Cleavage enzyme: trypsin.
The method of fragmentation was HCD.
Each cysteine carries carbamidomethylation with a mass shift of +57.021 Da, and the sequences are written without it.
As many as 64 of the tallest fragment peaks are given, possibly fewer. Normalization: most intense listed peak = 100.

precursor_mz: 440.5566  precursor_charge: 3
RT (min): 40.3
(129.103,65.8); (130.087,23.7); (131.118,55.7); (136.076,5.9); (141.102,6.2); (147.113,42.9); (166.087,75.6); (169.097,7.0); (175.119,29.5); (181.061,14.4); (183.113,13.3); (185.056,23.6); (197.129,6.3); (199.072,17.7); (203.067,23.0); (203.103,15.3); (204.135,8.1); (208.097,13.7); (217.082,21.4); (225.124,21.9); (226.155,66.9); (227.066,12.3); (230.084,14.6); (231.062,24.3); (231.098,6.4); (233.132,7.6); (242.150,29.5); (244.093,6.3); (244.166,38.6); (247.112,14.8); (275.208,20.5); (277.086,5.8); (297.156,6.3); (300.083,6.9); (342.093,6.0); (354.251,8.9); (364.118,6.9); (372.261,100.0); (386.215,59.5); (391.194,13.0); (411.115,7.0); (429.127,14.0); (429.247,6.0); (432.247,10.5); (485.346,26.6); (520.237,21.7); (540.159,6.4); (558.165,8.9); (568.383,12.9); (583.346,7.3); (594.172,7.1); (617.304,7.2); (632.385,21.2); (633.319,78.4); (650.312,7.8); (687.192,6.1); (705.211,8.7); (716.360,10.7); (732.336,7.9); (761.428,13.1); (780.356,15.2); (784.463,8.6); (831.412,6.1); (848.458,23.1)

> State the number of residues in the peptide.
Number of residues: 11.

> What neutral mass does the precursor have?
Take the m/z, subtract 1.00728, multiply what remains by 3, and you get 1318.648 Da.

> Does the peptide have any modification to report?
Yes. Modification list: oxidation on M7.

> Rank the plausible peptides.
* LQDDSEM(+15.99)LPKK [0.99]

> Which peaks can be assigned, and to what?
147.11 y1 | 275.21 y2 | 372.26 y3 | 485.35 y4 | 632.39 y5 | 761.43 y6 | 848.46 y7 | 242.15 b2 | 129.10 y1-H2O | 130.09 y1-NH3 | 354.25 y3-H2O | 568.38 y5-CH4SO | 784.46 y7-CH4SO | 225.12 b2-NH3 | 364.12 internal-SEM(+15.99)